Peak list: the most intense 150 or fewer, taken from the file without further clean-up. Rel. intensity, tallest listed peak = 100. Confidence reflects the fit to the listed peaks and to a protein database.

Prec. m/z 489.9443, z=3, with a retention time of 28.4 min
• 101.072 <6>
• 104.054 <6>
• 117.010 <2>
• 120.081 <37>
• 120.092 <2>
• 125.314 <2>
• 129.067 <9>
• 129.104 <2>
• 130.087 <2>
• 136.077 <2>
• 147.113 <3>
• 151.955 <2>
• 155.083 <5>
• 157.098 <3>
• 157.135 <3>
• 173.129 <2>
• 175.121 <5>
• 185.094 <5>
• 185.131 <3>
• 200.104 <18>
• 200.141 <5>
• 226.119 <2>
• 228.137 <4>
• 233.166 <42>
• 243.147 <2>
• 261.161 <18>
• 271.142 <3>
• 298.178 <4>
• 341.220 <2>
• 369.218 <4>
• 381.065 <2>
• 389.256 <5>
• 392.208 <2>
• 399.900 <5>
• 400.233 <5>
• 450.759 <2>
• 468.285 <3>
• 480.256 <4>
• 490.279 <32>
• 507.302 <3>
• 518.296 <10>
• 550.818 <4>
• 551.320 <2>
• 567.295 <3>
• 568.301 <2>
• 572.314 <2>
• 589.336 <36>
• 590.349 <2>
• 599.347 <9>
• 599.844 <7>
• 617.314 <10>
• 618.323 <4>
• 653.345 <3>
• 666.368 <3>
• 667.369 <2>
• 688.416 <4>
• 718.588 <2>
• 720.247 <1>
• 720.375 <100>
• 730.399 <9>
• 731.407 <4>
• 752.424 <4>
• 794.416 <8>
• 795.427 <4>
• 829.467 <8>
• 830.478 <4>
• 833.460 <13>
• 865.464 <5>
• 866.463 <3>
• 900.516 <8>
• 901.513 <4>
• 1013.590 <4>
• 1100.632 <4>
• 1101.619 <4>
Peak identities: 175.121 -> y1+; 480.256 -> y4+; 617.314 -> y5+; 730.399 -> y6+; 829.467 -> y7+; 900.516 -> y8+; 450.759 -> y8++; 1013.590 -> y9+; 507.302 -> y9++; 1100.632 -> y10+; 550.818 -> y10++; 599.347 -> y11++; 129.067 -> b2+; 200.104 -> b3+; 271.142 -> b4+; 590.349 -> y11-H2O++; 101.072 -> a2+; 243.147 -> a4+; 298.178 -> internal PSL; 369.218 -> internal APSL; 468.285 -> internal PSLAV; 120.081 -> immonium F; 551.320 -> y10++ iso1; 599.844 -> y11++ iso1; 618.323 -> y5+ iso1; 731.407 -> y6+ iso1; 901.513 -> y8+ iso1
Candidate sequences:
1. GAAAPSLAVIHAFSR	secure
Elemental formula: C66H106N20O18 | Calculated monoisotopic mass: 1466.7994 Da | Explained intensity: 32% | Source protein: Sensory/regulatory protein RpfC (C3Y92_00205, A0A4P6HFP0) | Neutral mass: 1466.811 Da
Likely also present: FLMAELTR (2+), giving 261.161 -> b2+; 389.256 -> y3+; 518.296 -> y4+; 589.336 -> y5+; 720.375 -> y6+; 833.460 -> y7+

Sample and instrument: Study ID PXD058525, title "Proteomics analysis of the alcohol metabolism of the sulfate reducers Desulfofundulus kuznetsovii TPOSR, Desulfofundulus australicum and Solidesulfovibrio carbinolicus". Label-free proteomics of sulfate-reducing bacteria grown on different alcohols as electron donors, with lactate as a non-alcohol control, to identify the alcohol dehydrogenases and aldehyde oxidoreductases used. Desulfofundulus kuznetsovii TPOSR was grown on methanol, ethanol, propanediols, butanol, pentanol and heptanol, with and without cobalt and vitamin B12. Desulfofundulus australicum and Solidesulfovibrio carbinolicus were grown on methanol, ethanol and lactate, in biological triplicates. Sample conditions: material: cells; genotype: wild type; treatment: electron donor: ethanol; dose: 20 mM; medium: sulfate basal medium with cobalt and vitamin B12; time: mid-exponential phase. The digest was prepared with trypsin. The fragmentation method was HCD, and the measurements were made on Orbitrap Exploris 480.